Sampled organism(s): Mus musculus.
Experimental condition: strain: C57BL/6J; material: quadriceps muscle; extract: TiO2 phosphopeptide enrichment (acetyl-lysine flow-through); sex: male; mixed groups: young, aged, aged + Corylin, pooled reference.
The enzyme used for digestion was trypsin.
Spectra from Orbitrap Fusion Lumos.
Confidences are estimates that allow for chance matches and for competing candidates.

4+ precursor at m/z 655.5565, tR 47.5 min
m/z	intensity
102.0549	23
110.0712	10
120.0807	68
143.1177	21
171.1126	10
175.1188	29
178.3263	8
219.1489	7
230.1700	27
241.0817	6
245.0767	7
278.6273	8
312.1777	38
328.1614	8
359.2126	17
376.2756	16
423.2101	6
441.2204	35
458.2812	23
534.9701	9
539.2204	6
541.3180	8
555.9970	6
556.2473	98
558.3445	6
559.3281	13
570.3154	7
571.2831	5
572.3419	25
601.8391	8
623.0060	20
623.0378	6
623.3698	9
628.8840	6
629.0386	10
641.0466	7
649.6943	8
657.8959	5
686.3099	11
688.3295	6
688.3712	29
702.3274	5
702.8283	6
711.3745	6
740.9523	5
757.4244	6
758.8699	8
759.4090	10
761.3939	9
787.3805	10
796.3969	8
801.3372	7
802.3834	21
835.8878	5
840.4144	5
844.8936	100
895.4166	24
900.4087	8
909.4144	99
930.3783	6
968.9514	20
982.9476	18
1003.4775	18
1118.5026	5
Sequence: [TMT6plex]-EVTQ[Deamidated]AEDDRELGDEFVDEHR - 99%
Mods: a TMT 6/10/11-plex tag on the N-terminus and deamidation on Q4
Precursor error: +1.3 ppm
Share of listed intensity explained: 74%
Backbone bonds with an ion: 17 of 19
Peak labels: 175.1188 [y(1)], 312.1777 [y(2)], 441.2204 [y(3)], 556.2473 [y(4)], 278.6273 [y(4)++], 328.1614 [y(5)++], 802.3834 [y(6)], 359.2126 [b(1)], 458.2812 [b(2)], 559.3281 [b(3)], 688.3712 [b(4)], 759.4090 [b(5)], 1003.4775 [b(7)], 1118.5026 [b(8)], 702.3274 [b(10)++], 758.8699 [b(11)++], 787.3805 [b(12)++], 844.8936 [b(13)++], 909.4144 [b(14)++], 982.9476 [b(15)++], 423.2101 [y(3)-H2O], 539.2204 [y(4)-NH3], 541.3180 [b(3)-H2O], 835.8878 [b(13)-H2O++], 900.4087 [b(14)-H2O++], 143.1177 [int LG-CO], 171.1126 [int LG], 245.0767 [int ED], 102.0549 [E immonium], 110.0712 [H immonium], 120.0807 [F immonium], 230.1700 [intact tag], 702.8283 [b(10)++ iso1]